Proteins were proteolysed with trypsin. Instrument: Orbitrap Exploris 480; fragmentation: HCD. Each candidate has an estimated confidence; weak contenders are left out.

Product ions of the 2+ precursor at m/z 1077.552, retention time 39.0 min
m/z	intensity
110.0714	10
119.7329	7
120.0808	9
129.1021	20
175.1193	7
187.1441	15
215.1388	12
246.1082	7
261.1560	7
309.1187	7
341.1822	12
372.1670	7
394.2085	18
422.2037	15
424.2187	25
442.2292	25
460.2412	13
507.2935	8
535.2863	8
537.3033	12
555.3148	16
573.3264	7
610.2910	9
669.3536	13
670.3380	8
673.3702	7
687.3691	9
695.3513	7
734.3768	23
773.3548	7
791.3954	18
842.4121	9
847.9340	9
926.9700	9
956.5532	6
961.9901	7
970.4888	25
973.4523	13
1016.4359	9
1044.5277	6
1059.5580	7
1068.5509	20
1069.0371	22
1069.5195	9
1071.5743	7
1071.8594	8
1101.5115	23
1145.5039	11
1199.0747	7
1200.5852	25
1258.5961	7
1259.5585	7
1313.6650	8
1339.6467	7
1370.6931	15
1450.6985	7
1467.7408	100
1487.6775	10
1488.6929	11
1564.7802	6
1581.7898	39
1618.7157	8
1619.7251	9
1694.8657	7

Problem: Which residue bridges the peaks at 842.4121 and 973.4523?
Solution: A gap of 131.0402 fits methionine (M), residue mass 131.0405.

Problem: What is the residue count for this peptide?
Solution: Residue count: 20.

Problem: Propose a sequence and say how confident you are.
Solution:
  TLSGTINPGLVQMFRDYGGK	0.99

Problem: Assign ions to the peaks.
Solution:
ion	m/z
y3	261.1560
y4	424.2187
y6	695.3513
y7	842.4121
y8	973.4523
y9	1101.5115
y10	1200.5852
y11	1313.6650
y12	1370.6931
y13	1467.7408
y13++	734.3768
y14	1581.7898
y14++	791.3954
y15	1694.8657
y15++	847.9340
y17++	926.9700
y18++	970.4888
b2	215.1388
b5	460.2412
b6	573.3264
b7	687.3691
y1-H2O	129.1021
y13-NH3	1450.6985
y14-NH3	1564.7802
y18-NH3++	961.9901
b4-H2O	341.1822
b5-H2O	442.2292
b6-H2O	555.3148
b7-H2O	669.3536
b7-NH3	670.3380
a2	187.1441
prec-H2O++	1068.5509
prec-NH3++	1069.0371
int. SGT	246.1082
immonium F	120.0808

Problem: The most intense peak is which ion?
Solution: The peak at m/z 1467.7408 belongs to y13, i.e. the last 13 residues (PGLVQMFRDYGGK), charge 1+.

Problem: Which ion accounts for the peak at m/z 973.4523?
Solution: The ion at m/z 973.4523 is y8, corresponding to the last 8 residues (MFRDYGGK), charge 1+.

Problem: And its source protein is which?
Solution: Acetylglutamate kinase (argB, B2URE3), residues 103 to 122.

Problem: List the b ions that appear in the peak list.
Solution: b2, b5, b6 and b7.